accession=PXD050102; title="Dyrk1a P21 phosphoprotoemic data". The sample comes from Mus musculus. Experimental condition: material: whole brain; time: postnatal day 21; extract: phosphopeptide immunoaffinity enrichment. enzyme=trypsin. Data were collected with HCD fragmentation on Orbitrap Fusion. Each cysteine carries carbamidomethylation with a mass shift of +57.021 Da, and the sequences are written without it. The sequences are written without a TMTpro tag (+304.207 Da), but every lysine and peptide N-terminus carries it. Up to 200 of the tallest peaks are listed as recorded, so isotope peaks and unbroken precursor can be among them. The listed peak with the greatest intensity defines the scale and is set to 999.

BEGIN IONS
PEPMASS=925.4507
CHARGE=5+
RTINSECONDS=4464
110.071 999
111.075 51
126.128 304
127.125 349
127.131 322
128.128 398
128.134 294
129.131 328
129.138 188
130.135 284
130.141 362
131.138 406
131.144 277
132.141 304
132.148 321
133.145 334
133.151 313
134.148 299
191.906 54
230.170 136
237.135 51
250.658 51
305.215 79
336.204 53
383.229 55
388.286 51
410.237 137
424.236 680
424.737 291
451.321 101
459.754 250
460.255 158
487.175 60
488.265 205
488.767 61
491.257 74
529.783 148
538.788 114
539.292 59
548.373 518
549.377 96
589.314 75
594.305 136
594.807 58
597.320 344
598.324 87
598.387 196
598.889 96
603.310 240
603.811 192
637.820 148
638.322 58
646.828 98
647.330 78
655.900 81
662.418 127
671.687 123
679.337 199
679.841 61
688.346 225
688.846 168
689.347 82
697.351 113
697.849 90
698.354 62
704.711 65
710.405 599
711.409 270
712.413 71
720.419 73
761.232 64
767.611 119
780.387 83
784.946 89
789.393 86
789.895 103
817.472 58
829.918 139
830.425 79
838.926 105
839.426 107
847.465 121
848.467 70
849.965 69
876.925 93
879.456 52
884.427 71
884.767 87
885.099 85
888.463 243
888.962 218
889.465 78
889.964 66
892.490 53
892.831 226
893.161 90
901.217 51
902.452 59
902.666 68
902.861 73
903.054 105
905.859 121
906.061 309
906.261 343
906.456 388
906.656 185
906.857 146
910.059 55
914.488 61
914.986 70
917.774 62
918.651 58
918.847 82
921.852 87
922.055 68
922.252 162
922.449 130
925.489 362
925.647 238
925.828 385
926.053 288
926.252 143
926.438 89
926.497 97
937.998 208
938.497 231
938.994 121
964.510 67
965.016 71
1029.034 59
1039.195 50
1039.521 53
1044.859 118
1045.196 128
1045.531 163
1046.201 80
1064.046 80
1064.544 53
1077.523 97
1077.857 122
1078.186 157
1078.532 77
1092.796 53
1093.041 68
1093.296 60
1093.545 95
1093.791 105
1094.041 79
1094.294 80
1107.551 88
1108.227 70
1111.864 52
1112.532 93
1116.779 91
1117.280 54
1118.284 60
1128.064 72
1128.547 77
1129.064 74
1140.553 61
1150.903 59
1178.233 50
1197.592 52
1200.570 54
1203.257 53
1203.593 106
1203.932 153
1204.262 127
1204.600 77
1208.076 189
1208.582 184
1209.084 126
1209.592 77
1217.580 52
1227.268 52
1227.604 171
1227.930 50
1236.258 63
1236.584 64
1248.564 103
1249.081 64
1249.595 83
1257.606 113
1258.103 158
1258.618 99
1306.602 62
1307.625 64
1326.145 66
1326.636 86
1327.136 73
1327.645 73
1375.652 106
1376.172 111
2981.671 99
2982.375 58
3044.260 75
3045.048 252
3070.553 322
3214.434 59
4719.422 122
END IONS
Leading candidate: YELHAGTESTPSVVVHVCES(ph)ETEEEEDTKNPK
Confidence: 98%
Modified residues: phosphorylation on S20
Elemental formula: C176[13C]21H312N43[15N]6O73PS
Theoretical neutral mass: 4622.2193 Da
Precursor error: -0.5 ppm
Share of listed intensity explained: 66%
Bond coverage: 24 of 31
From protein: Calcipressin-3 (Rcan3, Q9JKK0)
Neutral mass: 4622.217 Da
Residues the ladder does not order: Y1-E2, P11-S12, V17-E19, T22-E24, T28-K29
Fragment annotation: H immonium at 110.071, H immonium M+1 at 111.075, reporter ion at 126.128, reporter ion at 127.125, reporter ion at 127.131, reporter ion at 128.128, reporter ion at 128.134, reporter ion at 129.131, reporter ion at 129.138, reporter ion at 130.135, reporter ion at 130.141, reporter ion at 131.138, reporter ion at 131.144, reporter ion at 132.141, reporter ion at 132.148, reporter ion at 133.145, reporter ion at 133.151, reporter ion at 134.148, int. VH at 237.135, cleaved tag at 305.215, int. VVH at 336.204, int. PSVV at 383.229, b(4)^2 at 424.236, b(4)^2 M+1 at 424.737, y(1) at 451.321, b(5)^2 at 459.754, b(5)^2 M+1 at 460.255, b(6)^2 at 488.265, b(6)^2 M+1 at 488.767, b(7)-18^2 at 529.783, b(7)^2 at 538.788, b(7)^2 M+1 at 539.292, y(2) at 548.373, y(2) M+1 at 549.377, b(8)-18^2 at 594.305, b(8)-18^2 M+1 at 594.807, b(2) at 597.320, b(2) M+1 at 598.324, y(5)^2 at 598.387, y(5)^2 M+1 at 598.889, b(8)^2 at 603.310, b(8)^2 M+1 at 603.811, b(9)-18^2 at 637.820, b(9)-18^2 M+1 at 638.322, b(9)^2 at 646.828, b(9)^2 M+1 at 647.330, y(6)^2 at 655.900, y(3) at 662.418, b(10)-18^2 at 688.346, b(10)-18^2 M+1 at 688.846, b(10)-18^2 M+2 at 689.347, b(10)^2 at 697.351, b(10)^2 M+1 at 697.849, b(10)^2 M+2 at 698.354, b(3) at 710.405, b(3) M+1 at 711.409, b(3) M+2 at 712.413, y(7)^2 at 720.419, b(12)-18^2 at 780.387, y(8)^2 at 784.946, b(12)^2 at 789.393, b(12)^2 M+1 at 789.895, b(13)-18^2 at 829.918, b(13)-18^2 M+1 at 830.425, b(13)^2 at 838.926, b(13)^2 M+1 at 839.426, b(4) at 847.465, b(4) M+1 at 848.467, b(14)-18^2 at 879.456, b(14)^2 at 888.463, b(14)^2 M+1 at 888.962, b(14)^2 M+2 at 889.465, b(14)^2 M+3 at 889.964, precursor-98^5 at 905.859, precursor-98^5 M+1 at 906.061, precursor-98^5 M+2 at 906.261, precursor-98^5 M+3 at 906.456, precursor-18^5 at 921.852, precursor-17^5 at 922.055, precursor-17^5 M+1 at 922.252, precursor-17^5 M+2 at 922.449, b(15)^2 at 937.998, b(15)^2 M+1 at 938.497, b(15)^2 M+2 at 938.994, y(11)^2 at 964.510, y(11)^2 M+1 at 965.016, y(12)^2 at 1029.034, y(22)^3 at 1077.523, y(22)^3 M+1 at 1077.857, y(22)^3 M+2 at 1078.186, y(13)^2 at 1112.532, y(14)-98^2 at 1128.064, y(15)-98^2 at 1208.076, y(15)-98^2 M+1 at 1208.582, y(15)-98^2 M+2 at 1209.084, y(15)-98^2 M+3 at 1209.592, y(15)-17^2 at 1248.564, y(16)-98^2 at 1257.606, y(16)-98^2 M+1 at 1258.103, y(16)^2 at 1306.602, y(17)-98^2 at 1326.145, y(17)-98^2 M+1 at 1326.636, y(17)-98^2 M+2 at 1327.136, y(17)-98^2 M+3 at 1327.645